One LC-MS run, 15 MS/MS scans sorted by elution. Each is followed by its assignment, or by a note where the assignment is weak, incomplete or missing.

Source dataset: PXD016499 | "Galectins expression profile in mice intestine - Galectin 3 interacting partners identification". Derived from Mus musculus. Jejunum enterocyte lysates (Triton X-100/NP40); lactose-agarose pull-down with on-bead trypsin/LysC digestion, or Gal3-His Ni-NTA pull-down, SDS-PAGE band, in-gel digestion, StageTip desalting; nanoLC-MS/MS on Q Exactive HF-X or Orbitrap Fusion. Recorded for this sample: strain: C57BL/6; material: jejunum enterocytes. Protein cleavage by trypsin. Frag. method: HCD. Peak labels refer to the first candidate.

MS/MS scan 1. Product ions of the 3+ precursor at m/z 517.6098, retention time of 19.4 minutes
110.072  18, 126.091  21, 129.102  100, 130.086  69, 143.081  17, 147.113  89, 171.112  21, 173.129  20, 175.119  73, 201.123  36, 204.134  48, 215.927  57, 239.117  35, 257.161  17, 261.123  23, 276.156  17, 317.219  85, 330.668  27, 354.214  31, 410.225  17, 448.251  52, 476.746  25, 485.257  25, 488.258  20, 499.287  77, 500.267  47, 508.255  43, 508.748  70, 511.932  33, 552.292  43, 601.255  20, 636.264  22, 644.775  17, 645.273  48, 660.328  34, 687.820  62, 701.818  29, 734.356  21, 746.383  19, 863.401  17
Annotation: 110.072 immonium H | 175.119 y1 | 257.161 y2-NH3 | 276.156 b2-H2O | 330.668 y6++ | 448.251 y4 | 511.932 precursor-NH3+++ | 552.292 b10++ | 660.328 y6
Candidates, best first:
- RHRPSTGVPDSSVR	toss-up

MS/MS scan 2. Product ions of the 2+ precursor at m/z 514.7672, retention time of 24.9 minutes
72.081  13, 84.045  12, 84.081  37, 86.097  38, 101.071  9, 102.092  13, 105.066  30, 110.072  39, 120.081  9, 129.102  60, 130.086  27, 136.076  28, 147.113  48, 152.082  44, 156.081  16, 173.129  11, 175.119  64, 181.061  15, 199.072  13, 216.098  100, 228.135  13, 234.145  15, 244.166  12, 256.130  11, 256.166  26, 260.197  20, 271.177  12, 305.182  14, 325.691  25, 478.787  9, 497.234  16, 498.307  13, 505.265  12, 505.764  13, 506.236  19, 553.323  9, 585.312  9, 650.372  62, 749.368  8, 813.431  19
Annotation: 84.045 immonium Q-NH3 | 86.097 immonium L/I | 101.071 immonium Q | 110.072 immonium H | 136.076 immonium Y | 175.119 y1 | 199.072 b2-NH3 | 216.098 b2 | 325.691 y6++ | 505.764 precursor-H2O++ | 553.323 y5 | 650.372 y6 | 813.431 y7
Candidates, best first:
- SQYPGLHAR	near certain
Intensity explained: 45%; Bond coverage: 4 of 8; From protein: Alpha-mannosidase 2C1 (Man2c1, Q91W89)

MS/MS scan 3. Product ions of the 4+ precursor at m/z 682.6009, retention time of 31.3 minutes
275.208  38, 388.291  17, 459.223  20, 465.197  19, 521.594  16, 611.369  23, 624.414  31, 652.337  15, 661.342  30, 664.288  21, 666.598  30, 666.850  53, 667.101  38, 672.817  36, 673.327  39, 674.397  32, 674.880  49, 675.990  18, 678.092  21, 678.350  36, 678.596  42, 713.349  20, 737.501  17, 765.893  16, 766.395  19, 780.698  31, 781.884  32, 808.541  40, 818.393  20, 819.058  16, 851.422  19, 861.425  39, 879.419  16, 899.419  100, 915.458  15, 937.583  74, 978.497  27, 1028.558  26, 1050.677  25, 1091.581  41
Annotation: 275.208 y2 | 388.291 y3 | 459.223 b4 | 521.594 y13+++ | 652.337 b6-NH3 | 666.598 precursor-CH4SO++++ | 666.850 precursor-CH4SO++++ iso1 | 667.101 precursor-CH4SO++++ iso2 | 678.092 precursor-H2O++++ | 678.350 precursor-NH3++++ | 678.596 precursor-NH3++++ iso1 | 713.349 y12++ | 765.893 b13++ | 766.395 b13++ iso1 | 780.698 b20+++ | 781.884 y13++ | 818.393 b21+++ | 915.458 b8 | 1028.558 b9
Candidates, best first:
- TSNRPLM[+15.9949]VIHHLDEC[+57.0215]PHSQALKK	very likely
Intensity explained: 41%; Bond coverage: 8 of 22; From protein: Anterior gradient protein 2 homolog (Agr2, O88312)
Probable co-eluting peptide: GSGNLEAIHVIKK/2 at m/z 683.40, with 624.414 y5 | 737.501 y6 | 808.541 y7 | 937.583 y8 | 978.497 b10 | 1091.581 b11

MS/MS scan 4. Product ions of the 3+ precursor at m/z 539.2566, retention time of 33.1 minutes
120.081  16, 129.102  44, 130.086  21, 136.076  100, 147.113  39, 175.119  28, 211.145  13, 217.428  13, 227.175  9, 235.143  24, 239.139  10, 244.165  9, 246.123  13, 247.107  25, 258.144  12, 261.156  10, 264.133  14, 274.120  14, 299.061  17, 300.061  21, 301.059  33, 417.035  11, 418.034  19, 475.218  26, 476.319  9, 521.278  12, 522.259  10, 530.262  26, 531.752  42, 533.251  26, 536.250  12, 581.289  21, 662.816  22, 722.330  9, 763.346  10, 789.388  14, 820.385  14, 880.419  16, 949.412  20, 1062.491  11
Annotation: 129.102 y1-H2O | 130.086 y1-NH3 | 136.076 immonium Y | 147.113 y1 | 258.144 y2-H2O | 264.133 a2 | 274.120 b2-H2O | 475.218 y7++ | 531.752 y8++ | 533.251 precursor-H2O+++ | 536.250 b4-H2O | 581.289 y9++ | 662.816 y10++ | 789.388 y6 | 949.412 y7 | 1062.491 y8
Candidates, best first:
- QYYVLC[+57.0215]NNREEK	near certain
Intensity explained: 54%; Bond coverage: 6 of 11

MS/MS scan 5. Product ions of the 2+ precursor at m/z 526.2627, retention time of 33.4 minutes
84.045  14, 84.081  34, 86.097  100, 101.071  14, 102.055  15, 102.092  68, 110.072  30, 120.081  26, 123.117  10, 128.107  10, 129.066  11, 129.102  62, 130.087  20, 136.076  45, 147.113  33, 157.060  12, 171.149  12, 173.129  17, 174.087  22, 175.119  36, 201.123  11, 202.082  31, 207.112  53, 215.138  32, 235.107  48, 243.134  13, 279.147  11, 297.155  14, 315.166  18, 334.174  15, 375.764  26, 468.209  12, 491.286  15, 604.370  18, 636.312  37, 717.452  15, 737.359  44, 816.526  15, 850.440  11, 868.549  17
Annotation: 86.097 immonium L/I | 174.087 a2 | 175.119 y1 | 202.082 b2 | 297.155 b3-H2O | 315.166 b3 | 636.312 y6 | 737.359 y7 | 850.440 y8
Candidates, best first:
- NSLTGSSVMR	very likely
Intensity explained: 30%; Bond coverage: 4 of 9; From protein: Unconventional myosin-VIIb (Myo7b, Q99MZ6)

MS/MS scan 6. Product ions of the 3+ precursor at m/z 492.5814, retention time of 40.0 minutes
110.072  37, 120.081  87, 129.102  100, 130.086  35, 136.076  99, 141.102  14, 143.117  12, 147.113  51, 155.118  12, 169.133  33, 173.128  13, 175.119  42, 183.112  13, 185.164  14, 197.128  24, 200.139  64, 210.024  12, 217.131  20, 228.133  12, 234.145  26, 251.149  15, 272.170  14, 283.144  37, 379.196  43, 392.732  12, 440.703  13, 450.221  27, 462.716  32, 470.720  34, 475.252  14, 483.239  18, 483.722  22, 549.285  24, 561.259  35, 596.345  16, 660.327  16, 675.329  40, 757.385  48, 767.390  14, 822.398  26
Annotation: 110.072 immonium H | 120.081 immonium F | 129.102 y1-H2O | 130.086 y1-NH3 | 147.113 y1 | 234.145 y2 | 251.149 b2 | 450.221 y4 | 549.285 y5 | 767.390 y7
Candidates, best first:
- LHAQMQAFVSESK	near certain
Intensity explained: 34%; Bond coverage: 6 of 12; From protein: BAR/IMD domain-containing adapter protein 2-like 2 (Baiap2l2, Q80Y61)

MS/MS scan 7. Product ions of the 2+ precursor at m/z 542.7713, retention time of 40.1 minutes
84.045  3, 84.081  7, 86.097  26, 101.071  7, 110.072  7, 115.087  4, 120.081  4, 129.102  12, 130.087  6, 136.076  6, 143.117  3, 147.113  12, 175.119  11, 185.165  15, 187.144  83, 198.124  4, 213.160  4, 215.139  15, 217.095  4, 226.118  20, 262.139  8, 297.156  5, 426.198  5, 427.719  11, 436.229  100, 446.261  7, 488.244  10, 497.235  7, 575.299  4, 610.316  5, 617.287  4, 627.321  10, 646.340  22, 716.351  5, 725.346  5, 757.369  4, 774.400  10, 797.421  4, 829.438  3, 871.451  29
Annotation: 84.045 immonium Q-NH3 | 84.081 immonium K-NH3 | 86.097 immonium L/I | 101.071 immonium Q | 120.081 immonium F | 129.102 y1-H2O | 130.087 y1-NH3 | 147.113 y1 | 185.165 a2 | 213.160 b2
Candidates, best first:
- LVQFDTSM[+15.9949]K	very likely
Intensity explained: 19%; Bond coverage: 2 of 8; From protein: Mitochondrial amidoxime reducing component 2 (Mtarc2, Q922Q1)
Probable co-eluting peptide: TLPQAEALDK/2 at m/z 543.30, with 215.139 b2 | 262.139 y2 | 446.261 y4 | 575.299 y5 | 646.340 y6 | 774.400 y7 | 871.451 y8

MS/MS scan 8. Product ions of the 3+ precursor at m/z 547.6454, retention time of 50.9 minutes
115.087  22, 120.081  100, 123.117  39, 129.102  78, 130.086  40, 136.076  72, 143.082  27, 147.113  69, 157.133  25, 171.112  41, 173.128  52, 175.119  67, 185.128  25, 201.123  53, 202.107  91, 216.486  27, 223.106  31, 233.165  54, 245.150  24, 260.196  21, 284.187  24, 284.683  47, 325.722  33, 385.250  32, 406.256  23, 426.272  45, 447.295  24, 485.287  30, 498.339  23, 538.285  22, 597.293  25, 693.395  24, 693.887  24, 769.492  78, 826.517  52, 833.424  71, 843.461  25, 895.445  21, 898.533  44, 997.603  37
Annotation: 115.087 a2 | 129.102 y1-H2O | 130.086 y1-NH3 | 143.082 b2 | 147.113 y1 | 260.196 y2 | 385.250 y8++ | 769.492 y8 | 898.533 y9 | 997.603 y10
Candidates, best first:
- AAISDSVVEPAAKAALK	very likely
Intensity explained: 27%; Bond coverage: 6 of 16; From protein: Villin-1 (Vil1, Q62468)

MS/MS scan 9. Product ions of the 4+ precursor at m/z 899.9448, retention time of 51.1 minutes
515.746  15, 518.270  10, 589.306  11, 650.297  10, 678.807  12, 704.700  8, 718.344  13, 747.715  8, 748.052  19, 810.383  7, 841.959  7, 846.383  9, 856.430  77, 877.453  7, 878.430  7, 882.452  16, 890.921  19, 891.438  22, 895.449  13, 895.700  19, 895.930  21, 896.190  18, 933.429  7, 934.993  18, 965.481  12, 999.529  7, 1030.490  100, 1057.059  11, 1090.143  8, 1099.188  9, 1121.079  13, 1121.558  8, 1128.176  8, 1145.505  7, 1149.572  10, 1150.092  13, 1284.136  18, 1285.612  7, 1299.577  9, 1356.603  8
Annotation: 515.746 y10++ | 518.270 y5 | 589.306 y6 | 650.297 y13++ | 678.807 y14++ | 704.700 b19+++ | 718.344 y7 | 747.715 b20+++ | 748.052 b20+++ iso1 | 841.959 b15++ | 856.430 b24+++ | 895.449 precursor-H2O++++ | 895.700 precursor-NH3++++ | 933.429 y9 | 934.993 b17++ | 1030.490 y10 | 1121.079 b20++ | 1145.505 y11 | 1149.572 b21++ | 1284.136 b24++ | 1299.577 y13 | 1356.603 y14
Candidates, best first:
- FRPQTISRPLMGLGQADKDEGPGDPSQEAGTQGR	very likely
Intensity explained: 66%; Bond coverage: 11 of 33; From protein: Opioid growth factor receptor (Ogfr, Q99PG2)

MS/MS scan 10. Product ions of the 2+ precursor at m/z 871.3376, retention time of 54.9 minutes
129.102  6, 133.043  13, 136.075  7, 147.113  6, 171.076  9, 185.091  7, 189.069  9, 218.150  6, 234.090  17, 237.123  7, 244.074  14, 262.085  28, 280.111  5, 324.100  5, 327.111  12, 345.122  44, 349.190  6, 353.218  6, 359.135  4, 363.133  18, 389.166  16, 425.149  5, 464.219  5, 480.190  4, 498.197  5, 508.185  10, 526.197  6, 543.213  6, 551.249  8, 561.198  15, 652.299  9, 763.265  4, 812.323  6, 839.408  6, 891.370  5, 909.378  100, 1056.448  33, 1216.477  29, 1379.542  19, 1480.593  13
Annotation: 129.102 y1-H2O | 133.043 a1 | 136.075 immonium Y | 147.113 y1 | 218.150 y2 | 234.090 a2 | 244.074 b2-H2O | 262.085 b2 | 324.100 internal-YC[+57.0215] | 345.122 b3-H2O | 349.190 y3 | 359.135 internal-PC[+57.0215]T | 363.133 b3 | 425.149 internal-TYC[+57.0215] | 464.219 y4 | 508.185 b4-H2O | 526.197 b4 | 551.249 y5 | 561.198 internal-PC[+57.0215]TSD | 652.299 y6 | 812.323 y7 | 891.370 y8-H2O | 909.378 y8 | 1056.448 y9 | 1216.477 y10 | 1379.542 y11 | 1480.593 y12
Candidates, best first:
- C[+57.0215]TTYC[+57.0215]FPC[+57.0215]TSDMAK	near certain
Intensity explained: 82%; Bond coverage: 12 of 13; From protein: SEC24 homolog D, COPII coat complex component (Sec24d, Q6NXL1)

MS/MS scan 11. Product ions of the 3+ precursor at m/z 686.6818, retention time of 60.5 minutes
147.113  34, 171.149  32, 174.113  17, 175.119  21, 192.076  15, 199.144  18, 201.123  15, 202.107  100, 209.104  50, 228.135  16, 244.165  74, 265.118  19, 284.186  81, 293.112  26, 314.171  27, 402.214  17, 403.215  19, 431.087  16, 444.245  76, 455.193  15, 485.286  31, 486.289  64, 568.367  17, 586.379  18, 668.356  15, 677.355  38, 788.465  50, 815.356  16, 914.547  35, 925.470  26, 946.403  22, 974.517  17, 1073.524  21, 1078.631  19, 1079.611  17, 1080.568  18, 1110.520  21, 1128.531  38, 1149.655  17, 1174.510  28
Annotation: 147.113 y1 | 209.104 b2 | 455.193 b8++ | 925.470 y16++ | 1149.655 y10
Candidates, best first:
- AHGFEETHATFLQTDLLK	toss-up
Probable co-eluting peptide: VVDLMAYM[+15.9949]ASKE/2 at m/z 686.83, with 199.144 b2 | 314.171 b3 | 815.356 y7 | 946.403 y8 | 1174.510 y10

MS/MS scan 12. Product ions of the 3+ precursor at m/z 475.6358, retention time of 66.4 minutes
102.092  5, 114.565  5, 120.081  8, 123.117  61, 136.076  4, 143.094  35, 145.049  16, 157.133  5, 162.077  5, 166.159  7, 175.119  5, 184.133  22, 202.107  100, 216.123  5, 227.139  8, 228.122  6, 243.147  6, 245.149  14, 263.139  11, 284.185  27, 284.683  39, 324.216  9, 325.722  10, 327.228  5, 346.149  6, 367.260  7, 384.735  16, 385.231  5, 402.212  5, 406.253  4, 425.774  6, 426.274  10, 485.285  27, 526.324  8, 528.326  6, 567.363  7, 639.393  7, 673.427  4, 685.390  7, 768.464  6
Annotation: 567.363 b10-NH3++ | 639.393 b5 | 673.427 y6
Candidates, best first:
- LRLQQLATLIQK	toss-up

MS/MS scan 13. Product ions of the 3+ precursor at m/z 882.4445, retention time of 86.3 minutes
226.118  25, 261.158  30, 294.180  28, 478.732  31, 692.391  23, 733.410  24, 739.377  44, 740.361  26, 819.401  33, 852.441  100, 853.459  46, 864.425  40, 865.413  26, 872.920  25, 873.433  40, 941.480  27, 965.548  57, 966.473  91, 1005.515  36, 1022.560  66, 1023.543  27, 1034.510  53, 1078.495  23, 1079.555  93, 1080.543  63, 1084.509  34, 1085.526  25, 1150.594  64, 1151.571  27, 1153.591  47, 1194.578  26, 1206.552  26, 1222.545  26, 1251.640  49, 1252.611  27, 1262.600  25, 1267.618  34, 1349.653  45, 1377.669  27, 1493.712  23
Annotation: 733.410 y7 | 1034.510 y10 | 1084.509 b10 | 1262.600 y12 | 1349.653 y13
Candidates, best first:
- QVQQC[+57.0215]LQAAGLVSDLDADSGLTLSR	toss-up

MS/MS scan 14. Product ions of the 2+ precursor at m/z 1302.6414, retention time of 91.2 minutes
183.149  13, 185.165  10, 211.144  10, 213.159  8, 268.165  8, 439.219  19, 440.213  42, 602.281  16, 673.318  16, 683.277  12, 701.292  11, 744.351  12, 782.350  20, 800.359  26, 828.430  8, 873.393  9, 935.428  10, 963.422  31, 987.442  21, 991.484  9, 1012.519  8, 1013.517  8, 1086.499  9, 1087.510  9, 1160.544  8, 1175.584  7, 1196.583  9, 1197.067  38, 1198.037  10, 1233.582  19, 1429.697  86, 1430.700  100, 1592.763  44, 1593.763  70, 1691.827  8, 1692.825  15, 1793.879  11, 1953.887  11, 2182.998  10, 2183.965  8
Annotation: 185.165 a2 | 213.159 b2 | 268.165 internal-PLG | 439.219 y3 | 440.213 internal-PLGGD | 602.281 y4 | 673.318 y5 | 744.351 y6 | 873.393 y7 | 987.442 y8 | 1012.519 b10 | 1013.517 b10 iso1 | 1086.499 y9 | 1087.510 y9 iso1 | 1175.584 b11 | 1233.582 y10 | 1429.697 y12 | 1430.700 y12 iso1 | 1592.763 y13 | 1593.763 y13 iso1 | 1691.827 y14 | 1692.825 y14 iso1
Candidates, best first:
- VIPLGGDC[+57.0215]TVYPVFVNEAAYYEK	near certain
Intensity explained: 68%; Bond coverage: 12 of 22; From protein: Aspartoacylase (Aspa, Q8R3P0)

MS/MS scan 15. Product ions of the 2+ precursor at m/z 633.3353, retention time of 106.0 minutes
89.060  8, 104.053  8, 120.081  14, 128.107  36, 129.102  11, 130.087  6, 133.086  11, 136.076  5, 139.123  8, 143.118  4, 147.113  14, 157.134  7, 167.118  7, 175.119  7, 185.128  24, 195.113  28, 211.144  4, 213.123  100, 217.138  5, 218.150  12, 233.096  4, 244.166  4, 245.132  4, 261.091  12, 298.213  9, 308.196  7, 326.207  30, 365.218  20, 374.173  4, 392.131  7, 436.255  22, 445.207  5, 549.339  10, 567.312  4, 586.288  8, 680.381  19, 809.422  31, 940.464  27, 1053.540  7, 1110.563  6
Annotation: 104.053 immonium M | 129.102 y1-H2O | 130.087 y1-NH3 | 147.113 y1
Candidates, best first:
- ILTKM[+15.9949]AEMQGK	long shot
- ILTKMAEM[+15.9949]QGK	long shot